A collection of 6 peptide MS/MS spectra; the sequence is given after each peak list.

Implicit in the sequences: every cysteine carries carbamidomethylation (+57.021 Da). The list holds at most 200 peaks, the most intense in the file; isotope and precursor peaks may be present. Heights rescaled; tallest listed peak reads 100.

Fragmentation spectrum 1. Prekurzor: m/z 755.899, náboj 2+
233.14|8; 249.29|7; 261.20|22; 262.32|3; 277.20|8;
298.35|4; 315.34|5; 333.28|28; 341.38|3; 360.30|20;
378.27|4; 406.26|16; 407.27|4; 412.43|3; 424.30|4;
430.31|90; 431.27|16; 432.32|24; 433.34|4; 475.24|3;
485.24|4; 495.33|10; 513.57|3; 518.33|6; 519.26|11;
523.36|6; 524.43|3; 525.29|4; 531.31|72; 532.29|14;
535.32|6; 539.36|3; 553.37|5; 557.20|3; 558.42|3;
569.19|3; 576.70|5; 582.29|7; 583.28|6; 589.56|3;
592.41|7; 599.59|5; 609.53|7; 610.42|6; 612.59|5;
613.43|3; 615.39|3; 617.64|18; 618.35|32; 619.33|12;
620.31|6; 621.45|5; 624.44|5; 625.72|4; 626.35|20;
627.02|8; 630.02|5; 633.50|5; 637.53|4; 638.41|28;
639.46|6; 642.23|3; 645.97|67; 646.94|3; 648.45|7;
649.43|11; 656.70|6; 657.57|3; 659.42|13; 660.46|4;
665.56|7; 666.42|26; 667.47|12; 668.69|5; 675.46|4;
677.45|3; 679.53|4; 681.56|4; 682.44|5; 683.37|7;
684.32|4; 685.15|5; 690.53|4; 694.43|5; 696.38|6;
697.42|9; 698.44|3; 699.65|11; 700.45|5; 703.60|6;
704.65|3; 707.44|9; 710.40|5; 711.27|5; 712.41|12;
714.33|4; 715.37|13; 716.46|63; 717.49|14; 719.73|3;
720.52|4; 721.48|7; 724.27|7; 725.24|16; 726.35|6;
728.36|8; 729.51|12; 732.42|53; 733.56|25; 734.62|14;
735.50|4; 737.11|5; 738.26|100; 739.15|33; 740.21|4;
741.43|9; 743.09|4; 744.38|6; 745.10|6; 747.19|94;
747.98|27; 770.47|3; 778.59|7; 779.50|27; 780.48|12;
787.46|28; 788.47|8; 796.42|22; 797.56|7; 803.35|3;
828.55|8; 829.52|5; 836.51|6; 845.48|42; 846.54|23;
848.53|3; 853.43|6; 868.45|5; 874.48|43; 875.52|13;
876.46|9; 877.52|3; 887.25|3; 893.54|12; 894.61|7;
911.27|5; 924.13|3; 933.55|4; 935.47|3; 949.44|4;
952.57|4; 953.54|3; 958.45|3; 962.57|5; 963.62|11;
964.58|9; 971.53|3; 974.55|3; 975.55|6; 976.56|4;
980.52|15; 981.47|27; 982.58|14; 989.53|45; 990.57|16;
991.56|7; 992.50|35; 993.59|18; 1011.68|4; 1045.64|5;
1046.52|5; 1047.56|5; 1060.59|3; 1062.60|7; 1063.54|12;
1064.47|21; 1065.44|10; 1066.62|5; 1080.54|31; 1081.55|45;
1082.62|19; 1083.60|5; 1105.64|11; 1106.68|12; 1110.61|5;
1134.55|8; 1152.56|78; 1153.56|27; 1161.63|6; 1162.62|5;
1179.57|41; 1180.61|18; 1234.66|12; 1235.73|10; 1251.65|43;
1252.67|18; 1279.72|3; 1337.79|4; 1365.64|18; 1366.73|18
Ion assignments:
333.28,y3
430.31,y4
531.31,y5
618.35,y6
732.42,y7
845.48,y8
992.50,y9
1105.64,y10
1234.66,y11
277.20,b2
406.26,b3
519.26,b4
666.42,b5
779.50,b6
893.54,b7
980.52,b8
1081.55,b9
1279.72,b11
715.37,y7-17
974.55,y9-18
975.55,y9-17
648.45,b5-18
962.57,b8-18
1063.54,b9-18
1064.47,b9-17
1161.63,b10-17
378.27,a3
638.41,a5
747.19,precursor-18^2+
407.27,b3 M+1
431.27,y4 M+1
532.29,y5 M+1
619.33,y6 M+1
667.47,b5 M+1
733.56,y7 M+1
780.48,b6 M+1
846.54,y8 M+1
894.61,b7 M+1
976.56,y9-17 M+1
993.59,y9 M+1
1065.44,b9-17 M+1
1082.62,b9 M+1
1162.62,b10-17 M+1
1235.73,y11 M+1
Interpretation: YIELFLNSTPTGR
Probability correct: 99%
Modified residues: none
Elemental formula: C69H107N17O21
Cleavages seen: 10 of 12
Observed mass: 1509.783 Da

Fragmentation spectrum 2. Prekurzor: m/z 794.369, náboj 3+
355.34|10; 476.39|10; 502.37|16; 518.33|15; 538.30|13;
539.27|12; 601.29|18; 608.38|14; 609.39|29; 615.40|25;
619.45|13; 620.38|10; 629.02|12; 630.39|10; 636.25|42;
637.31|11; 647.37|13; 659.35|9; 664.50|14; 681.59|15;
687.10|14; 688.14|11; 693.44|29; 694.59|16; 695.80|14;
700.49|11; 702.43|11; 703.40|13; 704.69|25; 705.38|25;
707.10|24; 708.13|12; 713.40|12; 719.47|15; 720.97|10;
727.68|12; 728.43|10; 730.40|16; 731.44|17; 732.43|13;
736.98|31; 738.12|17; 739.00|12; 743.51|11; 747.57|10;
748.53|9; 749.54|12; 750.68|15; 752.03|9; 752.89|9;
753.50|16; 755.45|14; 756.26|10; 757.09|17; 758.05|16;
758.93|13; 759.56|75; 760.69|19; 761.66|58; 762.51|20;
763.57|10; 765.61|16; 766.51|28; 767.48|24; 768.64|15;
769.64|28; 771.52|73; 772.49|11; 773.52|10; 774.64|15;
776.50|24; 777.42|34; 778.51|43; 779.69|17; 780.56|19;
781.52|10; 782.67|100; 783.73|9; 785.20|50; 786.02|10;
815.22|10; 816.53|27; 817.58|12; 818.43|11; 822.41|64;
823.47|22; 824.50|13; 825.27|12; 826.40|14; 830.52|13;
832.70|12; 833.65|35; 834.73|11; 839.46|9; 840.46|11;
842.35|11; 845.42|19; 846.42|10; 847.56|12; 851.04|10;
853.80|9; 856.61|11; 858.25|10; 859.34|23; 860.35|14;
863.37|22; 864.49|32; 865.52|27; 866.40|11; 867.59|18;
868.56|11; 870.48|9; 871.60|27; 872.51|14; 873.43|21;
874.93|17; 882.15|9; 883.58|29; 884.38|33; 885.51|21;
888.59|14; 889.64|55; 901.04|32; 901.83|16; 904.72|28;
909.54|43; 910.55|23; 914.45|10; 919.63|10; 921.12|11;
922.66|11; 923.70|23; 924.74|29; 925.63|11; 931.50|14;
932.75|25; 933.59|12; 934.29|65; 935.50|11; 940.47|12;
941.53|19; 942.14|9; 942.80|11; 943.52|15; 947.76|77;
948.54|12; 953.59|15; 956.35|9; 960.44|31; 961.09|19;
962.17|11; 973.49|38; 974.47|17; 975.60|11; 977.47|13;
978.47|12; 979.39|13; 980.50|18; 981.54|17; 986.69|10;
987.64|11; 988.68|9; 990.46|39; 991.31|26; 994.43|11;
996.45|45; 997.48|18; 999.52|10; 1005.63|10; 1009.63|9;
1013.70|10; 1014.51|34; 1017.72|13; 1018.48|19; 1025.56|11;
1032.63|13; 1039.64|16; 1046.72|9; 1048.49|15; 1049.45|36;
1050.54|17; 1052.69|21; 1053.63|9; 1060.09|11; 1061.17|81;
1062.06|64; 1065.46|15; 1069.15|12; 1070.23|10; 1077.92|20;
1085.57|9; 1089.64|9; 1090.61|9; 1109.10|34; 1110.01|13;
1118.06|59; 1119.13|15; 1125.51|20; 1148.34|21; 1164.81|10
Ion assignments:
636.25,y5
822.41,y6
909.54,y7
996.45,y8
1125.51,y9
761.66,y13^2+
355.34,b3
502.37,b4
615.40,b5
730.40,b6
973.49,b8
736.98,b13^2+
1118.06,b19^2+
771.52,b14-18^2+
864.49,b15-18^2+
1109.10,b19-18^2+
637.31,y5 M+1
823.47,y6 M+1
910.55,y7 M+1
974.47,b8 M+1
997.48,y8 M+1
Interpretation: IIQFLDENPGEESSWCESIK
Probability correct: 99%
Modified residues: only the fixed ones
Elemental formula: C104H157N25O37S
Cleavages seen: 12 of 19
Observed mass: 2380.085 Da

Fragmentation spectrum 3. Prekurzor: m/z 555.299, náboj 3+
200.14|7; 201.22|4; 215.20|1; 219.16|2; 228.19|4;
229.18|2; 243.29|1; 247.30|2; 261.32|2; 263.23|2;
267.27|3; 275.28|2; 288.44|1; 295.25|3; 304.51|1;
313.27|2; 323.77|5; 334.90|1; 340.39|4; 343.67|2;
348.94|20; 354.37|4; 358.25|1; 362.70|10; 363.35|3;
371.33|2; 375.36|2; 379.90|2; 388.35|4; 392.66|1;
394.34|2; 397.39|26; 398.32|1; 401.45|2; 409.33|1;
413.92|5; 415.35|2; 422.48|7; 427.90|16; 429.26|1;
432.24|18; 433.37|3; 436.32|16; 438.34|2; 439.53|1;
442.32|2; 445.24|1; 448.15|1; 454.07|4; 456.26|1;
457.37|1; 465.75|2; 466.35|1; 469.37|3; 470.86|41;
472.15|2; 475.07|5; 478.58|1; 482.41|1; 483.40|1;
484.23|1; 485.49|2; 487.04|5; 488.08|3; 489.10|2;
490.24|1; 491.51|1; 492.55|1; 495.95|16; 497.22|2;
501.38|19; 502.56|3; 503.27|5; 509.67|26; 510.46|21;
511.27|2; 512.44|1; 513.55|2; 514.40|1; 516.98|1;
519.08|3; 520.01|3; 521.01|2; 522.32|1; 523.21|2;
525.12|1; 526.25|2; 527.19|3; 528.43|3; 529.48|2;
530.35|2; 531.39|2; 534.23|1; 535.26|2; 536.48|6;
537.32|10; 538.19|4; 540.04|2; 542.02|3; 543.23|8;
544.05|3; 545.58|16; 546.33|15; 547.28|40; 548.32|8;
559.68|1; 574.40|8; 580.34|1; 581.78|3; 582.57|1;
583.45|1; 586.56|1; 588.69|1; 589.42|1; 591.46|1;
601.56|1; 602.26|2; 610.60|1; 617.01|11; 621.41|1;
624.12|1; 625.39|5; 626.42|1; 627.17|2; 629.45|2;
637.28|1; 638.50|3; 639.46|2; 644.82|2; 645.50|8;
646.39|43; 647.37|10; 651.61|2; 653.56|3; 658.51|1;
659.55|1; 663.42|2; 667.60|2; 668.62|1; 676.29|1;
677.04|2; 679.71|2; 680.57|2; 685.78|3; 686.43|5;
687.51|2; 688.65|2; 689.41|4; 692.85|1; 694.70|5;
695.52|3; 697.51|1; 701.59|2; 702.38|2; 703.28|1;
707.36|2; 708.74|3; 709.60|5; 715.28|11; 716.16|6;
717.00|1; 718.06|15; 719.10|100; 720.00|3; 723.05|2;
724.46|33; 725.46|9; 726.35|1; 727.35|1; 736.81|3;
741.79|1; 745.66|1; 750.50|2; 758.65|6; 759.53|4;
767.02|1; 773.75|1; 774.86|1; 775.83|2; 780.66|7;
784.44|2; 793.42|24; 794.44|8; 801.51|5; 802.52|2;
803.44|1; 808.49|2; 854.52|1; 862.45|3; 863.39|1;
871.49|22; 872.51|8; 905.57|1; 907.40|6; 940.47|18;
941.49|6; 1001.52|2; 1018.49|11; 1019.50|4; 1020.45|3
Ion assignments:
432.24,y4
547.28,y5
646.39,y6
793.42,y7
397.39,y7^2+
940.47,y8
470.86,y8^2+
645.50,y11^2+
719.10,y12^2+
228.19,b2
625.39,b5
724.46,b6
362.70,b6^2+
871.49,b7
436.32,b7^2+
1018.49,b8
509.67,b8^2+
617.01,b10^2+
200.14,a2
433.37,y4 M+1
548.32,y5 M+1
626.42,b5 M+1
647.37,y6 M+1
725.46,b6 M+1
794.44,y7 M+1
872.51,b7 M+1
941.49,y8 M+1
1019.50,b8 M+1
Interpretation: NIFHLVFFVDPTSK
Probability correct: 99%
Modified residues: none
Elemental formula: C81H118N18O20
Cleavages seen: 8 of 13
Observed mass: 1662.875 Da

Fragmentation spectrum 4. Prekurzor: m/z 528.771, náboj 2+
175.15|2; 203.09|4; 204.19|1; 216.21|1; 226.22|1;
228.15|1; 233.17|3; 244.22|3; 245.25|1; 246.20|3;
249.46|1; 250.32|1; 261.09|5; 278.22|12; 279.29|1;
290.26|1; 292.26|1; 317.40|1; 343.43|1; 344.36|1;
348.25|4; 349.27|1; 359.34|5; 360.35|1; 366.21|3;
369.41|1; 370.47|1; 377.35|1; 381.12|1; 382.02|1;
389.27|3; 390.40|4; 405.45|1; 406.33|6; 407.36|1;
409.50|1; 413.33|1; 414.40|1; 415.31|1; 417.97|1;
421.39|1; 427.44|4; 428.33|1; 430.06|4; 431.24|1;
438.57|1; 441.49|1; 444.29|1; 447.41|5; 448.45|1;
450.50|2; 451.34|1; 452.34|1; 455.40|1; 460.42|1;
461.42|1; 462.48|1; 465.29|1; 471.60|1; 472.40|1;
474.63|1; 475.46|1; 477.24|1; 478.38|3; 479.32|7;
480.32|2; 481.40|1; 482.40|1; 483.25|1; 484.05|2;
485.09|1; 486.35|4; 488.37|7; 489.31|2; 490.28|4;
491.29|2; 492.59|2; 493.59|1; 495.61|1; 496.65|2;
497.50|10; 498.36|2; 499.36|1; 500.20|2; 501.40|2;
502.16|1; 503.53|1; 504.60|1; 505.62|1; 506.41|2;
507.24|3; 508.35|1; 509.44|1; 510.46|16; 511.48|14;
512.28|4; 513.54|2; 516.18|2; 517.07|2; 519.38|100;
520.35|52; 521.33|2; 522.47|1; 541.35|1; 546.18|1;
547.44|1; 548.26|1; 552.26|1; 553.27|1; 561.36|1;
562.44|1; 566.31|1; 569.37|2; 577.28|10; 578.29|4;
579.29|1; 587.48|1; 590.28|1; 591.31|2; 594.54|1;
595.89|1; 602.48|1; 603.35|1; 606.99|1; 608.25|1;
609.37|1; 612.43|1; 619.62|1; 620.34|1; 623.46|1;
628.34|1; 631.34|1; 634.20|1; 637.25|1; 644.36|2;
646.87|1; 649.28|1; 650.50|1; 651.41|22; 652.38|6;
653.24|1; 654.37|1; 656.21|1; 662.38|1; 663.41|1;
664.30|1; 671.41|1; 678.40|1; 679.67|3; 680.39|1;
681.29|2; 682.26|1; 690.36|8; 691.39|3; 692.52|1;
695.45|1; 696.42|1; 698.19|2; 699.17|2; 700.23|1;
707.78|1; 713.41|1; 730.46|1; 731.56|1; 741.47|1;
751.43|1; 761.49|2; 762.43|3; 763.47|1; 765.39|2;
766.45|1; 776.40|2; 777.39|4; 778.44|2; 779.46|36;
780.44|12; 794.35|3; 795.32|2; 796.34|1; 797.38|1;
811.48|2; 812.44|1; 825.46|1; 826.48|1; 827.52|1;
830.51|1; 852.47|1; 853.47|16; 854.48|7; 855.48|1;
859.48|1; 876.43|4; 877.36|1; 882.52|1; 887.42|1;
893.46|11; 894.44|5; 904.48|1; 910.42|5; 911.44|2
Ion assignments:
246.20,y2
359.34,y3
488.37,y4
651.41,y5
779.46,y6
278.22,b2
406.33,b3
910.42,b7
762.43,y6-17
261.09,b2-17
389.27,b3-17
794.35,b6-17
893.46,y7 or b7-17
519.38,precursor-18^2+
360.35,y3 M+1
407.36,b3 M+1
489.31,y4 M+1
652.38,y5 M+1
763.47,y6-17 M+1
780.44,y6 M+1
795.32,b6-17 M+1
911.44,b7 M+1
Interpretation: YNQYEIVK
Probability correct: 99%
Modified residues: none
Elemental formula: C49H73N11O15
Cleavages seen: 6 of 7
Observed mass: 1055.527 Da

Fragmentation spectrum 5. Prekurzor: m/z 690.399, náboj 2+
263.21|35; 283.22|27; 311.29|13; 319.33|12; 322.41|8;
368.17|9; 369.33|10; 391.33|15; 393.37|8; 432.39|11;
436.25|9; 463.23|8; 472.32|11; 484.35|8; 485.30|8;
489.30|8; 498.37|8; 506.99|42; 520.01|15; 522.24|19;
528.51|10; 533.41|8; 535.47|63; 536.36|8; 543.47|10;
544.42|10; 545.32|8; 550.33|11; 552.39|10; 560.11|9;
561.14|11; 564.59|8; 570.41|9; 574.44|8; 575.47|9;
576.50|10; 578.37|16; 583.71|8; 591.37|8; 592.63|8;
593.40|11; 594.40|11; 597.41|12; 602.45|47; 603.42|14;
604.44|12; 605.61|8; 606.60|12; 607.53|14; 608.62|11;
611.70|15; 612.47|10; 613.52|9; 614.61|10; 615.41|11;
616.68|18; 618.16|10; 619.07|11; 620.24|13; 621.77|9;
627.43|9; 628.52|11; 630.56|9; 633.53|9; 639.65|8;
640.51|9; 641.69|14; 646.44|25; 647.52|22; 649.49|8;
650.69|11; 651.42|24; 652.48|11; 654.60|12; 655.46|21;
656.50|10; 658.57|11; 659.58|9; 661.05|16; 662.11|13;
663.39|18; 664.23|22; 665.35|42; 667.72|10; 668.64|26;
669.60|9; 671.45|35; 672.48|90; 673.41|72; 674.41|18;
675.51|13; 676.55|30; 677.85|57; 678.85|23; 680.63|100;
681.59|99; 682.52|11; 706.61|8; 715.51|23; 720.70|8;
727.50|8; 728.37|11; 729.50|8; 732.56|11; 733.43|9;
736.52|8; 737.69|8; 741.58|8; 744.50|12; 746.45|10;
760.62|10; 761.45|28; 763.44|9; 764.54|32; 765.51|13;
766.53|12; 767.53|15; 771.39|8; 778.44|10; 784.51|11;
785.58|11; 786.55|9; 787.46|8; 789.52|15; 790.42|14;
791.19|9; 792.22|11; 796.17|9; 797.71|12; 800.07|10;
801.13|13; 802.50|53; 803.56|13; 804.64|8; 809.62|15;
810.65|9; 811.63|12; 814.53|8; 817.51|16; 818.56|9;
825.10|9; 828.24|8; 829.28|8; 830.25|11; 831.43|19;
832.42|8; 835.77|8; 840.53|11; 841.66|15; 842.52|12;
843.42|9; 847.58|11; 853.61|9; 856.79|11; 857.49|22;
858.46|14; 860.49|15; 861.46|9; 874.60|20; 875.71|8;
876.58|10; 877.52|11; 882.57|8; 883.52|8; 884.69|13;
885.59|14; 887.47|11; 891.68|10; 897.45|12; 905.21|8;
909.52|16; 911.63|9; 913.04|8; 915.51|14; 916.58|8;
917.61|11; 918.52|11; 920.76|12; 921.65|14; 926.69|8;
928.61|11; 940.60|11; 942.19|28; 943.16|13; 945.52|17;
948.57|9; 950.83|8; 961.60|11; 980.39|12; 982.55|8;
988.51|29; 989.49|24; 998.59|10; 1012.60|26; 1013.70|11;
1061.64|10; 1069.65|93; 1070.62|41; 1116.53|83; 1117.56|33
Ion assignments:
545.32,y5
602.45,y6
715.51,y7
802.50,y8
915.51,y9
1012.60,y10
506.99,y10^2+
1069.65,y11
535.47,y11^2+
368.17,b3
578.37,b5
665.35,b6
778.44,b7
948.57,b9
1061.64,b10
550.33,a5
603.42,y6 M+1
803.56,y8 M+1
916.58,y9 M+1
1013.70,y10 M+1
1070.62,y11 M+1
Interpretation: FYGPISLGLITAK
Probability correct: 99%
Modified residues: none
Elemental formula: C67H106N14O17
Cleavages seen: 9 of 12
Observed mass: 1378.783 Da

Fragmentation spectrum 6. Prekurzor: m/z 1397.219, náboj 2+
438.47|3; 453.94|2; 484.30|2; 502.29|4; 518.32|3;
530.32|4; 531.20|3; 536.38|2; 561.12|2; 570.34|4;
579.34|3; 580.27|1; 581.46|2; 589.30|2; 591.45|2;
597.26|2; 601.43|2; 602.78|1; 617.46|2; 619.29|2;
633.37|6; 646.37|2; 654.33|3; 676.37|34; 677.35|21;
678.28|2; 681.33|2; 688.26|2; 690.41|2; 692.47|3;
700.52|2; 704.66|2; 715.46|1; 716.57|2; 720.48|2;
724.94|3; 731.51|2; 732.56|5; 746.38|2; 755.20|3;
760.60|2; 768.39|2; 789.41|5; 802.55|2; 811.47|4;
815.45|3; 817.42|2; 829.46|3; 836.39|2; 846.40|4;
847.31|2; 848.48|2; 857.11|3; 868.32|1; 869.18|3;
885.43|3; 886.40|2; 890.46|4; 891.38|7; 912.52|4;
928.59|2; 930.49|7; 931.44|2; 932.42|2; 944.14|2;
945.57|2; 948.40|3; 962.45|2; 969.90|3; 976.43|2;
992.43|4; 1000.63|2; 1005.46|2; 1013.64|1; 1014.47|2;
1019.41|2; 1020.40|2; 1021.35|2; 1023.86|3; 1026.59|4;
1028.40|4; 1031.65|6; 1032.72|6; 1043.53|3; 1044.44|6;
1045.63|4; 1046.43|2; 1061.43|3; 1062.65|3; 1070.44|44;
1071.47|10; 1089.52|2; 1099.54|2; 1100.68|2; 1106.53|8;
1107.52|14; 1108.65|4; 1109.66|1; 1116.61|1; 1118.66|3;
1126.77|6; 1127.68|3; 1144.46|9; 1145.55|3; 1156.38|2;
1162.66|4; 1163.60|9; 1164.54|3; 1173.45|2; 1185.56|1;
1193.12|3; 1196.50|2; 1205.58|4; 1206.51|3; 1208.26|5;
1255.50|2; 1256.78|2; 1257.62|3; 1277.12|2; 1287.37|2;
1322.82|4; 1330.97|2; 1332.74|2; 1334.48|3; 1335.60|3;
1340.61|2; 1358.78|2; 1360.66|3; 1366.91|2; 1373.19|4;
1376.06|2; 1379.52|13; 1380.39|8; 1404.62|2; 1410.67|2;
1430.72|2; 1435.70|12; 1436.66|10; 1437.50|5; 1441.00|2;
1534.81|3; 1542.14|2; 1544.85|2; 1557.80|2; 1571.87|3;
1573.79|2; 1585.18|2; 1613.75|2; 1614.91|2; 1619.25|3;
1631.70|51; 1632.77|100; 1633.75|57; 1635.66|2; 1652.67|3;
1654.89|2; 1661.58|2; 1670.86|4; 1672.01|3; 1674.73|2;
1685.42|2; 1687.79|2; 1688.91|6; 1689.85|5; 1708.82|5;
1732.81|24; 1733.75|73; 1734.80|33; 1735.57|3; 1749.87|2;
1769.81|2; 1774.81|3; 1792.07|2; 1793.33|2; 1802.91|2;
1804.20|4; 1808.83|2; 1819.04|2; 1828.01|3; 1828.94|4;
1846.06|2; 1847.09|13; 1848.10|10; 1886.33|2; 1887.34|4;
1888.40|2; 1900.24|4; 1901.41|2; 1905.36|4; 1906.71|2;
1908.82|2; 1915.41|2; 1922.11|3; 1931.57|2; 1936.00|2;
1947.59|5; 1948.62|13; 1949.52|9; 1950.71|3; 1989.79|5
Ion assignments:
579.34,y5
676.37,y6
789.41,y7
890.46,y8
1019.41,y9
1106.53,y10
1205.58,y11
1435.70,y13
1534.81,y14
1631.70,y15
1732.81,y16
633.37,b6
732.56,b7
1162.66,b11
1613.75,y15-18
1828.01,y17-18
1828.94,y17-17
829.46,b8-18
930.49,b9-18
1043.53,b10-18
580.27,y5 M+1
931.44,b9-18 M+1
1206.51,y11 M+1
1436.66,y13 M+1
1614.91,y15-18 M+1
Interpretation: LGYISVVDTLTPVTEVSETLPSTEDK
Probability correct: 99%
Modified residues: none
Elemental formula: C123H201N27O46
Cleavages seen: 13 of 25
Observed mass: 2792.423 Da

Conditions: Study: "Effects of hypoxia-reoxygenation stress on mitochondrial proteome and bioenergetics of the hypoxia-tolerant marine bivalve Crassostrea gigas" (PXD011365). Sample organism: Magallana gigas. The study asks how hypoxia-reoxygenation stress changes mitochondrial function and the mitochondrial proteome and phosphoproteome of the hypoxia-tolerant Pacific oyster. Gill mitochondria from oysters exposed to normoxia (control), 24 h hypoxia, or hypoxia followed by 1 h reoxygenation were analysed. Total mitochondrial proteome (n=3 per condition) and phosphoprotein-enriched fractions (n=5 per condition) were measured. Digestion enzyme: trypsin. Expect fragment mass errors of up to 0.5 m/z.